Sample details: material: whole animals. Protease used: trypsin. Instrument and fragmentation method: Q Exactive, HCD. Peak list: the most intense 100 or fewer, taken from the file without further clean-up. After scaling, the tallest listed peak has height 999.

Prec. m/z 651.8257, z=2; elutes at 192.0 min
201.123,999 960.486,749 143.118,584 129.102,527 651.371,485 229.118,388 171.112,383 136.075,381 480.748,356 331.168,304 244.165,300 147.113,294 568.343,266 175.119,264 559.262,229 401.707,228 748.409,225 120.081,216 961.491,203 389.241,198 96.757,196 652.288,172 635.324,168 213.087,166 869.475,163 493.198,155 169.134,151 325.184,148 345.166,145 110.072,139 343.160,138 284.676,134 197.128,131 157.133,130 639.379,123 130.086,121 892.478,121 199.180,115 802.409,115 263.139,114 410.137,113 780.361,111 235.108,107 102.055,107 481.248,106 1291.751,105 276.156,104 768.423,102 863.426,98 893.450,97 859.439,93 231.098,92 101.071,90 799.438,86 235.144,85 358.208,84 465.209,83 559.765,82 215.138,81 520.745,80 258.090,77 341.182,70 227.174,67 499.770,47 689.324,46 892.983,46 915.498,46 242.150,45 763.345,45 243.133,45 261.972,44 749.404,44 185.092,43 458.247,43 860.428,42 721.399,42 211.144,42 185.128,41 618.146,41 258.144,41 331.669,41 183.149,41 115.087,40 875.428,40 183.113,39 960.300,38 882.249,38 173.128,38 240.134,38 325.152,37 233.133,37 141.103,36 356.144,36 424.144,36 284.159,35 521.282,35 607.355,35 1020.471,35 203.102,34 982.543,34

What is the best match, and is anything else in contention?
DLNPDINAFQR
Estimated confidence: 0.99

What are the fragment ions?
  175.119 y1
  521.282 y4
  635.324 y5
  748.409 y6
  863.426 y7
  960.486 y8
  480.748 y8 2+
  229.118 b2
  343.160 b3
  325.152 b3-H2O
  201.123 a2
  325.184 int LNP
  101.071 imm(Q)
  120.081 imm(F)
  481.248 y8 2+ isotope
  961.491 y8 isotope
Further peaks fit a co-eluting peptide: VAPEEHPVLLTEAPLNPK (3+, m/z 652.03): y1 147.113, b2 171.112, y2 244.165, y3 358.208, y5 568.343, y6 639.379, y7 768.423, y8 869.475, y12 1291.751